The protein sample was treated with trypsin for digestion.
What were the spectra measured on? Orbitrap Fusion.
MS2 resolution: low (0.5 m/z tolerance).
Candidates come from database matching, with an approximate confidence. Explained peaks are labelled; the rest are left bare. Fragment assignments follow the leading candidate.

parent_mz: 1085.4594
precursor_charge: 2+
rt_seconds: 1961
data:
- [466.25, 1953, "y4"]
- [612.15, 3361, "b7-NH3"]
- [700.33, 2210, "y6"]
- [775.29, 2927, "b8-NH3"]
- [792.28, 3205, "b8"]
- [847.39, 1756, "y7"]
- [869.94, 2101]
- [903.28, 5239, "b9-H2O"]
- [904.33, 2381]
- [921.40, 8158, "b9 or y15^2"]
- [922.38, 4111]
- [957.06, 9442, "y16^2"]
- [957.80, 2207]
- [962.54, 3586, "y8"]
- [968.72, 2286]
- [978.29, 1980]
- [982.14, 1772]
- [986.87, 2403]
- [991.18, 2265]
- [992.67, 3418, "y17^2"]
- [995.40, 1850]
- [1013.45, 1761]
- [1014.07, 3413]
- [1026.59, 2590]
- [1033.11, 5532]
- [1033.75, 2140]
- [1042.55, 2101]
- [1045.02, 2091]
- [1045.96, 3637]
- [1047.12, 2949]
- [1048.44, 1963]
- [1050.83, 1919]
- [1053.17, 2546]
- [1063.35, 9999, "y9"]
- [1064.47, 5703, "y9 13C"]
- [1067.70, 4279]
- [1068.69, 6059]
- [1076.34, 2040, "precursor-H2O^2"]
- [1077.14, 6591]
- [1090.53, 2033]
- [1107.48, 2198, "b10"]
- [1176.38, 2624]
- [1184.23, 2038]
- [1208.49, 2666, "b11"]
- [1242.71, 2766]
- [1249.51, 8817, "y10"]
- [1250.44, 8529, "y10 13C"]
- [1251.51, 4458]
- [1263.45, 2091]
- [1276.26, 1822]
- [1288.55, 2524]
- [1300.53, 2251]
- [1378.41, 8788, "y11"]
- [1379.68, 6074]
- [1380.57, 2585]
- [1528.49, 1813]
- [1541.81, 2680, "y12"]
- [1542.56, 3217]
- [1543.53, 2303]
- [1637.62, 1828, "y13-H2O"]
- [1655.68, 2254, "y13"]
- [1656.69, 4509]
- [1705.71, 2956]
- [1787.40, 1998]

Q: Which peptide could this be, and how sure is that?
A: DAAAGENYEWTDM[Oxidation]YATFAK (99%)

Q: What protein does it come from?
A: Rubrerythrin family protein (B2M23_07400, A0AAC9QTN9), residues 77 to 95; the same sequence is also encoded elsewhere (other genes: 1).